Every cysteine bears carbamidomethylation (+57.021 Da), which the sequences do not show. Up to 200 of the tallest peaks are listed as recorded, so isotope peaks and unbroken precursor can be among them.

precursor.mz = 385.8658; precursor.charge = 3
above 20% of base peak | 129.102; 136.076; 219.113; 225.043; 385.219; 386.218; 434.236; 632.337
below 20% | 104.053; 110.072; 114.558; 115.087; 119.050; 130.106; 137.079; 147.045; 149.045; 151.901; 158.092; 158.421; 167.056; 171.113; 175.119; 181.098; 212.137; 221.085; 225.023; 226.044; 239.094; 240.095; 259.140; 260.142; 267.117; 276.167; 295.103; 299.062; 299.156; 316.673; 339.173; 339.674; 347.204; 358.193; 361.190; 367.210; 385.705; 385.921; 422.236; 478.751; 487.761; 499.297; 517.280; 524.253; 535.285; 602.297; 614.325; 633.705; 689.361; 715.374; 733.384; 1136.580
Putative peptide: YMKTPTSATR
Certainty: near certain
Also possible: none found
Calculated monoisotopic mass: 1154.5754 Da
Mass error: +0.2 ppm
Matched intensity: 48%
Cleavages seen: 7 of 9
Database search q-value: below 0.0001
From protein: Modulator of FtsH protease HflC (hflC, P0ABC5)
Species: Escherichia coli
Precursor neutral mass: 1154.576 Da
Order not shown by the fragments: Y1-K3
Matched peaks:
Imm-Y: 136.076
y4: 434.236
y6: 632.337
a2: 267.117
int MK: 260.142
y5: 535.285
y3: 347.204
y7-18: 715.374
y2: 276.167
int MKT: 361.190
y7: 733.384
y1: 175.119
b4: 524.253
y6-18: 614.325
Imm-Y+i: 137.079
y2-17: 259.140
y8-18^2: 422.236
y6^2: 316.673
Imm-M: 104.053
y9-18^2: 487.761
y1-17: 158.092
y7-18^2: 358.193

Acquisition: Species: Escherichia coli. Sample conditions: strain: chi1488 (minicell-producing); material: minicells (cell poles); extract: anti-GFP pull-down of MS2-GFP-bound RNA, on-bead tryptic digest. Protease: trypsin. Run on Q Exactive Plus. Where isotope peaks gave a fragment's charge, it was converted to its singly charged m/z.